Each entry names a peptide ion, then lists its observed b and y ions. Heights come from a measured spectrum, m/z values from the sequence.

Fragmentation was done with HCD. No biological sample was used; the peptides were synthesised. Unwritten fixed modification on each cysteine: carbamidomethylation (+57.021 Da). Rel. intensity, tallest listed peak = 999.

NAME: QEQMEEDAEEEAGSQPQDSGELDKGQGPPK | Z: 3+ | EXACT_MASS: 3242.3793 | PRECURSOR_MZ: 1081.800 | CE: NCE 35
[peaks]
> 147.113 76 [y1]
> 244.166 471 [y2]
> 258.108 706 [b2]
> 341.218 999 [y3]
> 386.167 567 [b3]
> 398.240 963 [y4]
> 517.208 120 [b4]
> 526.298 177 [y5]
> 583.320 865 [y6]
> 606.815 111 [y12++]
> 646.250 78 [b5]
> 664.328 73 [y13++]
> 711.415 971 [y7]
> 728.357 137 [y14++]
> 775.293 57 [b6]
> 776.884 637 [y15++]
> 826.442 480 [y8]
> 890.320 73 [b7]
> 939.526 364 [y9]
> 1068.568 102 [y10]
> 1090.399 87 [b9]
> 1125.590 313 [y11]
> 1212.622 642 [y12]
> 1327.649 354 [y13]
> 1455.707 49 [y14]
> 1552.760 679 [y15]

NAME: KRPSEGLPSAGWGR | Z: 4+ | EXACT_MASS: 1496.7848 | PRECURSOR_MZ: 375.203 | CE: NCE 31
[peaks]
> 175.119 217 [y1]
> 209.614 45 [y3++]
> 232.140 551 [y2]
> 235.148 5 [b4++]
> 238.124 47 [y4++]
> 273.643 11 [y5++]
> 285.203 33 [b2]
> 299.669 18 [b5++]
> 328.180 95 [b6++]
> 365.685 9 [y7++]
> 382.256 5 [b3]
> 384.722 533 [b7++]
> 418.220 364 [y3]
> 433.248 60 [b8++]
> 450.738 5 [y9++]
> 457.237 12 [y13+++]
> 469.288 17 [b4]
> 475.241 999 [y4]
> 476.764 82 [b9++]
> 540.793 7 [b11++]
> 546.278 290 [y5]
> 598.331 43 [b5]
> 633.310 116 [y6]
> 655.352 212 [b6]
> 730.363 6 [y7]
> 768.436 261 [b7]

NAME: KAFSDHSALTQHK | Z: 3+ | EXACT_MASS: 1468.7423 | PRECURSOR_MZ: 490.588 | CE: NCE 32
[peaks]
> 147.113 262 [y1]
> 200.139 59 [b2]
> 284.172 270 [y2]
> 313.685 23 [y5++]
> 343.666 359 [b6++]
> 349.203 29 [y6++]
> 387.182 240 [b7++]
> 392.719 105 [y7++]
> 412.230 69 [y3]
> 422.701 109 [b8++]
> 461.249 237 [y8++]
> 479.243 488 [b9++]
> 513.278 286 [y4]
> 518.762 61 [y9++]
> 529.767 53 [b10++]
> 549.267 300 [b5]
> 562.278 208 [y10++]
> 593.796 42 [b11++]
> 626.362 300 [y5]
> 635.812 528 [y11++]
> 662.326 491 [b12++]
> 671.331 999 [y12++]
> 686.326 125 [b6]
> 697.399 344 [y6]
> 784.431 353 [y7]
> 844.395 30 [b8]
> 921.490 31 [y8]
> 957.479 26 [b9]
> 1058.526 48 [b10]
> 1123.549 28 [y10]
> 1186.585 35 [b11]

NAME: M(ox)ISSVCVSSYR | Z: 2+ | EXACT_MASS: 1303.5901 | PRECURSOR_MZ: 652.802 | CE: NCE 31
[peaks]
> 175.119 104 [y1]
> 261.127 287 [b2]
> 338.182 72 [y2]
> 348.159 109 [b3]
> 425.214 45 [y3]
> 512.246 166 [y4]
> 611.315 96 [y5]
> 771.345 341 [y6]
> 870.414 113 [y7]
> 957.446 298 [y8]
> 1044.478 999 [y9]
> 1157.562 77 [y10]

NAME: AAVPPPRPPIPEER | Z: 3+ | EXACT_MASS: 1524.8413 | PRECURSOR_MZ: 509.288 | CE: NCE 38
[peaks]
> 143.081 157 [b2]
> 175.119 222 [y1]
> 242.150 51 [b3]
> 265.632 32 [y4++]
> 304.162 337 [y2]
> 419.227 62 [y7++]
> 433.204 7 [y3]
> 497.277 46 [y8++]
> 530.257 121 [y4]
> 545.804 368 [y9++]
> 594.330 999 [y10++]
> 642.857 942 [y11++]
> 692.391 33 [y12++]
> 727.909 4 [y13++]
> 740.394 23 [y6]
> 837.446 304 [y7]
> 1090.600 12 [y9]
> 1187.653 5 [y10]

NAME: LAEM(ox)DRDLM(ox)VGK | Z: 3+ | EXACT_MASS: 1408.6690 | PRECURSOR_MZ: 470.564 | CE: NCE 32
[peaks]
> 147.113 532 [y1]
> 185.128 449 [b2]
> 204.134 655 [y2]
> 303.203 225 [y3]
> 314.171 29 [b3]
> 417.729 92 [y7++]
> 450.238 50 [y4]
> 475.242 212 [y8++]
> 548.760 195 [y9++]
> 563.322 53 [y5]
> 613.281 536 [y10++]
> 648.800 999 [y11++]
> 678.349 32 [y6]
> 847.361 30 [b7]
> 949.477 113 [y8]

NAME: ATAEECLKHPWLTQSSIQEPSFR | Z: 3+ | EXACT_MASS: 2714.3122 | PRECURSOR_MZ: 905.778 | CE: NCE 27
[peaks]
> 173.092 262 [b2]
> 175.119 116 [y1]
> 244.129 64 [b3]
> 373.172 195 [b4]
> 502.214 85 [b5]
> 506.272 985 [y4]
> 520.745 114 [b9++]
> 569.271 80 [b10++]
> 589.794 58 [y10++]
> 635.315 405 [y5]
> 640.318 83 [y11++]
> 662.311 349 [b11++]
> 718.853 536 [b12++]
> 763.373 877 [y6]
> 769.377 300 [b13++]
> 775.329 164 [b7]
> 789.899 46 [y13++]
> 833.406 379 [b14++]
> 838.426 871 [y14++]
> 876.457 461 [y7]
> 876.922 234 [b15++]
> 903.424 136 [b8]
> 906.955 306 [y15++]
> 920.438 177 [b16++]
> 963.489 739 [y8]
> 971.003 195 [y16++]
> 976.980 206 [b17++]
> 1027.545 127 [y17++]
> 1040.483 124 [b9]
> 1041.010 145 [b18++]
> 1050.521 999 [y9]
> 1105.531 261 [b19++]
> 1107.560 427 [y18++]
> 1137.536 35 [b10]
> 1172.081 347 [y19++]
> 1178.580 450 [y10]
> 1236.602 304 [y20++]
> 1272.121 239 [y21++]
> 1279.628 852 [y11]
> 1323.615 66 [b11]
> 1392.712 352 [y12]
> 1436.699 136 [b12]
> 1537.747 54 [b13]
> 1578.791 67 [y13]
> 1675.844 179 [y14]